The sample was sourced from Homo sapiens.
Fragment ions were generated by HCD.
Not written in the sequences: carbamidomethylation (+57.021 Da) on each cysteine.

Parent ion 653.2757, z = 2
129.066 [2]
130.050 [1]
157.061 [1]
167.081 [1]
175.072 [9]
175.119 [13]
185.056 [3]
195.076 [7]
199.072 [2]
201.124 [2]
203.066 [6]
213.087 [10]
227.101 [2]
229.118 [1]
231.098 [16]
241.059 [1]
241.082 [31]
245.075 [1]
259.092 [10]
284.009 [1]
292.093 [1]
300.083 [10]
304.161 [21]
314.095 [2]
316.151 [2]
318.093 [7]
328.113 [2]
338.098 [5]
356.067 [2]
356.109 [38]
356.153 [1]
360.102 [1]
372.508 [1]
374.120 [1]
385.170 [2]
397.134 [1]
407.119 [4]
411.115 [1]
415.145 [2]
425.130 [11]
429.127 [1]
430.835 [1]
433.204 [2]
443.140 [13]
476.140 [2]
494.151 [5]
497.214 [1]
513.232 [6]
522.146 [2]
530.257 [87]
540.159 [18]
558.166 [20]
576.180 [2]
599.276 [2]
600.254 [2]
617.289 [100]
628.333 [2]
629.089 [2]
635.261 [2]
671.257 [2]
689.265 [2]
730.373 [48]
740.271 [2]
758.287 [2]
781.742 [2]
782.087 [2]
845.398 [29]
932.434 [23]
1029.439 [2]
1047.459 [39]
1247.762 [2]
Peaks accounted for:
- 175.072: internal DS-CO
- 175.119: y1
- 185.056: internal DS-H2O
- 201.124: internal LS
- 203.066: internal DS
- 227.101: internal PE
- 229.118: internal DL
- 231.098: a2
- 241.082: b2-H2O
- 245.075: internal ED
- 259.092: b2
- 300.083: internal DSD-H2O
- 304.161: y2
- 316.151: internal SDL
- 318.093: internal DSD
- 356.109: b3-H2O
- 374.120: b3
- 433.204: y3
- 443.140: b4-H2O
- 513.232: y4-NH3
- 530.257: y4
- 558.166: b5-H2O
- 576.180: b5
- 599.276: y5-H2O
- 617.289: y5
- 671.257: b6-H2O
- 689.265: b6
- 730.373: y6
- 758.287: b7-H2O
- 845.398: y7
- 932.434: y8
- 1029.439: y9-H2O
- 1047.459: y9
Putative IDs: {"EEDSDLSPEER": "99%"}
PTMs: none; Theoretical neutral mass: 1304.5368 Da; Mass error: +0.0 ppm; Cleavages seen: 9 of 10; Measured neutral mass: 1304.537 Da